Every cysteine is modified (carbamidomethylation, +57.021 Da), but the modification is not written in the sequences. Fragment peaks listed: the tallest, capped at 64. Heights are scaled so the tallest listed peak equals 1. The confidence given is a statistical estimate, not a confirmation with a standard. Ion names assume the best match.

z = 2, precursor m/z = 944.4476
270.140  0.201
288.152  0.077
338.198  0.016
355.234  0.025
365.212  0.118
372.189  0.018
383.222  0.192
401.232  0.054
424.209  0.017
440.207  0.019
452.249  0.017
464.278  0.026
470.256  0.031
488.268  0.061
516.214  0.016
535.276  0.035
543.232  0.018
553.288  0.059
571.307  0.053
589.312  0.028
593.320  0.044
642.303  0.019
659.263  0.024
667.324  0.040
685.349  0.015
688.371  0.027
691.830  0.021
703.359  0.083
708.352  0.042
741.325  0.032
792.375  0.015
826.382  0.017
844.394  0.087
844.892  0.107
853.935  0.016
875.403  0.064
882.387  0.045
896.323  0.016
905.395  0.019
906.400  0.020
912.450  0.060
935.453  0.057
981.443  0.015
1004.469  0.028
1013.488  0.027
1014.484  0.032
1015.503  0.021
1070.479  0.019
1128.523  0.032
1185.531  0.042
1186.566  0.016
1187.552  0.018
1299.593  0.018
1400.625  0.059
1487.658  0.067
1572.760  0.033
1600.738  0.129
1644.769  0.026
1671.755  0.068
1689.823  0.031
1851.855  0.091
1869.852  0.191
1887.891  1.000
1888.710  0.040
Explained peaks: 365.212 = y3 | 464.278 = y4 | 593.320 = y5 | 708.352 = y6 | 912.450 = y8 | 1013.488 = y9 | 1128.523 = y10 | 1185.531 = y11 | 1299.593 = y12 | 1400.625 = y13 | 1487.658 = y14 | 1600.738 = y15 | 844.394 = y16++ | 288.152 = b3 | 401.232 = b4 | 488.268 = b5 | 589.312 = b6 | 703.359 = b7 | 875.403 = b9 | 792.375 = y15-NH3++ | 270.140 = b3-H2O | 383.222 = b4-H2O | 470.256 = b5-H2O | 571.307 = b6-H2O | 685.349 = b7-H2O | 935.453 = parent-H2O++ | 1887.891 = parent | 844.892 = y16++ isotope | 1014.484 = y9 isotope
First choice: SISISTNGDTGFDEVFAK (0.99)
Modifications: none | Precursor error: -4.8 ppm | Intensity explained: 71% | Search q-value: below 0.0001 | Stretches of unproven order: S1-I2, G11-F12, F16-K18

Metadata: The sample was digested using trypsin.